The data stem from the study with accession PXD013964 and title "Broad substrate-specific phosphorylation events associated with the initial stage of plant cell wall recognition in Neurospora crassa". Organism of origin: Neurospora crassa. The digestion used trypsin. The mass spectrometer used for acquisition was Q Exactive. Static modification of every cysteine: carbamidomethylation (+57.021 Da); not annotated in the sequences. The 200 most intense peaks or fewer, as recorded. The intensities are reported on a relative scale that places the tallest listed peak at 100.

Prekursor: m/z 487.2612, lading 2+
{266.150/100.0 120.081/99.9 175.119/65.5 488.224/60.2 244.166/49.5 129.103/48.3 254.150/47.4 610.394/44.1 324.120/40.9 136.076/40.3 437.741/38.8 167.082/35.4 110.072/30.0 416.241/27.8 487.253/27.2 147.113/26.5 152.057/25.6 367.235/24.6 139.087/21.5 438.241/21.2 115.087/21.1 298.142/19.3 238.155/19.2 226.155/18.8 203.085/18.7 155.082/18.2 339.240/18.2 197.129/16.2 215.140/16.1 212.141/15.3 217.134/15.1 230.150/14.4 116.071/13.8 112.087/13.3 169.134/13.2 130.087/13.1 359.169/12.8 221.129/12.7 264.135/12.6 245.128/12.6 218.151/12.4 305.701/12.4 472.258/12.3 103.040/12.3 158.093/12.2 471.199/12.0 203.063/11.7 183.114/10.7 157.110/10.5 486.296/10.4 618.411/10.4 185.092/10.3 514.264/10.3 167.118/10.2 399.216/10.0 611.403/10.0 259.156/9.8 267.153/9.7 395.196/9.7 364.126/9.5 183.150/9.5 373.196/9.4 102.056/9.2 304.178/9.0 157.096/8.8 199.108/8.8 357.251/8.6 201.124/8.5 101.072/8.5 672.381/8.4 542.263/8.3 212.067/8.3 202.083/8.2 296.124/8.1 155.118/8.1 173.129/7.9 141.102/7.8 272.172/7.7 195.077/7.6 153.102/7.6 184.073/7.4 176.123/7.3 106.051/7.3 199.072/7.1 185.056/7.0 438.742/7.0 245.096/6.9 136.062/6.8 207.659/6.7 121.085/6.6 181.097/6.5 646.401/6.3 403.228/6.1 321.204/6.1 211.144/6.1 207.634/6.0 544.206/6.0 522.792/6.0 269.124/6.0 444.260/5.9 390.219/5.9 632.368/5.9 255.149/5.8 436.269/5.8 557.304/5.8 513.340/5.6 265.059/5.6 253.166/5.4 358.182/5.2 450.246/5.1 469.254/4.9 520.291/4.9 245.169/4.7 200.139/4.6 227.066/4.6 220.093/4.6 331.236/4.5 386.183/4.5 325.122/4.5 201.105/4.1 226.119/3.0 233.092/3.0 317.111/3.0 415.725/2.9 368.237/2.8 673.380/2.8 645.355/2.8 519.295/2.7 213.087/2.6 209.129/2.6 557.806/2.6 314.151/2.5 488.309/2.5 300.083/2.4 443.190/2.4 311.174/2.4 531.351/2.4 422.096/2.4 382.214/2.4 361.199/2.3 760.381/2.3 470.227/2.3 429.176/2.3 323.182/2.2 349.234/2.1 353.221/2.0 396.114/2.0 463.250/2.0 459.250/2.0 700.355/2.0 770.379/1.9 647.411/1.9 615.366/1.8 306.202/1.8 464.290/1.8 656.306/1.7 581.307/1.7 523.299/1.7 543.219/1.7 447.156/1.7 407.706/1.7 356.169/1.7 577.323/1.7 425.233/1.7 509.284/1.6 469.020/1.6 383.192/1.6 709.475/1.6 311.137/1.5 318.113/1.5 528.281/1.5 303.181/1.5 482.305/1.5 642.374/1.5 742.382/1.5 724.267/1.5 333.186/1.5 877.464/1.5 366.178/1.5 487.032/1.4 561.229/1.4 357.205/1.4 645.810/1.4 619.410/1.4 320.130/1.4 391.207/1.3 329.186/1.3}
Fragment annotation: 147.11 is y1, 244.17 is y2, 357.25 is y3, 513.34 is y5, 610.39 is y6, 305.70 is y6++, 265.06 is b2, 364.13 is b3, 129.10 is y1-H2O, 130.09 is y1-NH3, 226.16 is y2-H2O, 339.24 is y3-H2O, 167.08 is b2-H3PO4, 266.15 is b3-H3PO4, 519.30 is b6-H3PO4, 245.17 is y2 isotope, 267.15 is b3-H3PO4 isotope, 306.20 is y6++ isotope, 611.40 is y6 isotope
Match: S(ph)PVPGVLPK (prob. 99%)
Molecular formula: C42H73N10O14P
Calculated mass: 972.5045 Da
Matched intensity: 22%
Cleavages seen: 6 of 8
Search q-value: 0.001
Organism: Neurospora crassa
Neutral mass: 972.508 Da
Stretches of unproven order: S1-P2, G5-V6